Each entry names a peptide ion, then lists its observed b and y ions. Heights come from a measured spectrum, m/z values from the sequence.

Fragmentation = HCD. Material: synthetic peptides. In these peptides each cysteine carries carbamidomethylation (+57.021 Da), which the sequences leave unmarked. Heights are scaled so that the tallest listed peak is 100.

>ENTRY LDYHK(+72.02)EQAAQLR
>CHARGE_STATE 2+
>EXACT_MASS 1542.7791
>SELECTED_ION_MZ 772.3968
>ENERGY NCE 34
#mz  Abund  label
1015.553  100  y8
815.437  75  y7
576.810  49  y9++
686.394  28  y6
175.119  27  y1
658.341  24  y10++
1152.612  20  y9
558.336  18  y5
529.241  16  b4
529.251  16  b8++
729.357  13  b5
487.299  11  y4
715.855  8  y11++
288.203  7  y2
416.262  6  y3
1057.495  5  b8
1256.591  5  b10
229.118  4  b2
858.399  4  b6

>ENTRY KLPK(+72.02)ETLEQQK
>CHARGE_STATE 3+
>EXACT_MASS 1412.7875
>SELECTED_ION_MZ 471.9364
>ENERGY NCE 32
#mz  Abund  label
532.273  100  y4
147.113  96  y1
746.404  76  y6
645.357  43  y5
242.186  41  b2
385.226  26  b6++
403.230  19  y3
769.445  16  b6
270.181  16  b4++
875.447  16  y7
275.171  11  y2
339.239  11  b3
586.812  10  y9++
506.290  9  b8++
538.285  9  y8++
634.348  8  b10++
539.355  7  b4
668.398  7  b5
323.182  6  y5++
882.529  3  b7
441.768  2  b7++
138.089  1  y2++
373.706  1  y6++
643.354  1  y10++
202.119  1  y3++

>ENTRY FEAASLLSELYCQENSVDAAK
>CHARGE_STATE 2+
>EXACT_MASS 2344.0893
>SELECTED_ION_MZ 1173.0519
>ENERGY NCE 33
#mz  Abund  label
277.118  100  b2
1613.711  93  y14
348.155  93  b3
1284.552  87  y11
1121.489  80  y10
1397.637  57  y12
404.214  53  y4
1526.679  49  y13
1726.795  41  y15
590.314  39  y6
704.357  39  y7
147.113  36  y1
833.400  35  y8
619.309  29  b6
503.282  22  y5
961.458  22  y9
218.150  21  y2
289.187  17  y3
419.193  14  b4
732.393  13  b7